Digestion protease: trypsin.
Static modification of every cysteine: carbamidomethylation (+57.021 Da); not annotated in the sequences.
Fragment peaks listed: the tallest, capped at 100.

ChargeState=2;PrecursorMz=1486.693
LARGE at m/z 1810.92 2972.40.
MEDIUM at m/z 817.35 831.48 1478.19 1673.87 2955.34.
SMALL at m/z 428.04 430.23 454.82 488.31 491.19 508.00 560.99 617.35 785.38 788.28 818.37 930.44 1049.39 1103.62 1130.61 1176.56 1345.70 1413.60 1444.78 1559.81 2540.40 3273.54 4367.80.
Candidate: NNFDENAEDIHNDVSQLADTLEEVLK
Estimated probability: 90%
Calculated mass: 2971.3683 Da
Intensity explained: 41%
Residues whose order the peaks leave open: N1-D4, E5-D9, S15-Q16, L17-D19, T20-L21, E23-K26
Assigned peaks:
* 488.31 = y4
* 491.19 = b4
* 617.35 = y5
* 788.28 = b7-NH3
* 831.48 = y7
* 1049.39 = b9
* 1130.61 = y10
* 1345.70 = y12
* 1444.78 = y13
* 1478.19 = parent-NH3^2+
* 1559.81 = y14
* 1673.87 = y15
* 1810.92 = y16